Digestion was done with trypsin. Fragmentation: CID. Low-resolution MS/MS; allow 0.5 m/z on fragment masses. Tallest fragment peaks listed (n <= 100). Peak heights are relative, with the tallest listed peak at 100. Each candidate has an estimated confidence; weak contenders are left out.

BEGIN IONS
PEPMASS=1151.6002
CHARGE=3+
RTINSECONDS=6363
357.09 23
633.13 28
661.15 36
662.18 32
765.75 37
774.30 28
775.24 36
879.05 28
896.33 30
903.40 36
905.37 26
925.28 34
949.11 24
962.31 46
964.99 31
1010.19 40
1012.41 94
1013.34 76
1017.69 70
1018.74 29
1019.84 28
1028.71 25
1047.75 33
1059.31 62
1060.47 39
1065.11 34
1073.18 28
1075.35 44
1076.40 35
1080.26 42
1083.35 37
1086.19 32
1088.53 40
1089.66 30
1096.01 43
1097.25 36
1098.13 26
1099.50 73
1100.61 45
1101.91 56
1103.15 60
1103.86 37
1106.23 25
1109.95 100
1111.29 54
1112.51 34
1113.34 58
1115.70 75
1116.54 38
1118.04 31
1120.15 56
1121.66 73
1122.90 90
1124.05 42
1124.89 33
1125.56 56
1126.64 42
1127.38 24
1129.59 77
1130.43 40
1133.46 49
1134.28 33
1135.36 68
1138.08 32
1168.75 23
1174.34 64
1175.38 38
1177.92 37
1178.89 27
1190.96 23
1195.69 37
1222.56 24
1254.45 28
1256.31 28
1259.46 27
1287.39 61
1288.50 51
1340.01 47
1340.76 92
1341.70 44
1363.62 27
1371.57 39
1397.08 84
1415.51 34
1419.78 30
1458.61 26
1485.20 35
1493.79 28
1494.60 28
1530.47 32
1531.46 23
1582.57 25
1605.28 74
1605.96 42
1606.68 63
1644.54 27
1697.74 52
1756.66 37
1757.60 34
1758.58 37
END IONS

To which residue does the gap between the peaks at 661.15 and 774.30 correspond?
The peaks are 113.15 apart, matching leucine or isoleucine (L/I) with residue mass 113.08.

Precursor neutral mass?
Multiplying (m/z − 1.00728) by 3 gives a neutral mass of 3451.779 Da.

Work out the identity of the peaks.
[(357.09, "y3"), (633.13, "a6"), (661.15, "b6"), (765.75, "b14++"), (774.30, "b7"), (879.05, "b16++"), (896.33, "y8"), (905.37, "y15++"), (962.31, "y16++"), (1017.69, "b18++"), (1059.31, "y9"), (1060.47, "y9 iso1"), (1075.35, "b10"), (1076.40, "b10 iso1"), (1083.35, "y18++"), (1174.34, "b11"), (1175.38, "b11 iso1"), (1259.46, "y11 or a12"), (1287.39, "b12"), (1288.50, "b12 iso1"), (1340.01, "y23++"), (1397.08, "y24++"), (1415.51, "b13"), (1419.78, "y12"), (1493.79, "y26++"), (1530.47, "b14"), (1531.46, "b14 iso1"), (1582.57, "y13"), (1605.28, "b28++"), (1756.66, "b16"), (1757.60, "b16 iso1")]

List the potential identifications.
[Gln->pyro-Glu]-QNIQGHLGEDVIQDLINYC[Carbamidomethyl]LSYIANIKLPK - very high